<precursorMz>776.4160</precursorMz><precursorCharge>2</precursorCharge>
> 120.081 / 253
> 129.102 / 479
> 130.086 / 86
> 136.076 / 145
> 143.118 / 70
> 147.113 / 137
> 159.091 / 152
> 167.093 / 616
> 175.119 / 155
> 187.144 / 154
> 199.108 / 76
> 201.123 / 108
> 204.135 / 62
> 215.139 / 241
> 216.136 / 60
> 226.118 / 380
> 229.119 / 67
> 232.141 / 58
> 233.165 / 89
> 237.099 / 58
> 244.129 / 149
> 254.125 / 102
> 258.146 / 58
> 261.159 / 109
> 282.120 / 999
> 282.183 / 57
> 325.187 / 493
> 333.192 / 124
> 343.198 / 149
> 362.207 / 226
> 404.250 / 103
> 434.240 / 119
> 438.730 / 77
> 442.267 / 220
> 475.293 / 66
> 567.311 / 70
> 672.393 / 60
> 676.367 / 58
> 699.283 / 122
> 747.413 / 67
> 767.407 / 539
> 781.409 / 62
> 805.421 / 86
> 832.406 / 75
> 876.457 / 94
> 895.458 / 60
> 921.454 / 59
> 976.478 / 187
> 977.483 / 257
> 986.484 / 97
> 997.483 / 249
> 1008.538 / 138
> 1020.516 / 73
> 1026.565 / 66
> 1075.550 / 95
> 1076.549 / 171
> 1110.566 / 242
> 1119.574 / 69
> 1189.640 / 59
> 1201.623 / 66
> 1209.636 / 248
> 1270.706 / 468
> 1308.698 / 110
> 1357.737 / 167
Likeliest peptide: H[+57.0215]SPELAIALETWK [55%]; alternatively [+57.0215]-HSPELAIALETWK [35%]
Too few site-determining ions to place the modification firmly.
Peak annotations (top candidate): y1-H2O = 129.102, y1-NH3 = 130.086, y1 = 147.113, immonium W = 159.091, a1 = 167.093, a2 = 254.125, b2 = 282.120, y2 = 333.192, y3 = 434.240, b8++ = 438.730, y5 = 676.367, precursor-H2O++ = 767.407, b7 = 805.421, b8 = 876.457, b11-H2O = 1201.623, y11 = 1270.706, y12 = 1357.737

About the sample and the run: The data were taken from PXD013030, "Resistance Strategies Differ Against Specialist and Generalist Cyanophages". Experimental condition: organism: Synechococcus; treatment: cyanophage infection. Proteins were subjected to digestion with trypsin. Run on Q Exactive, fragmented with HCD.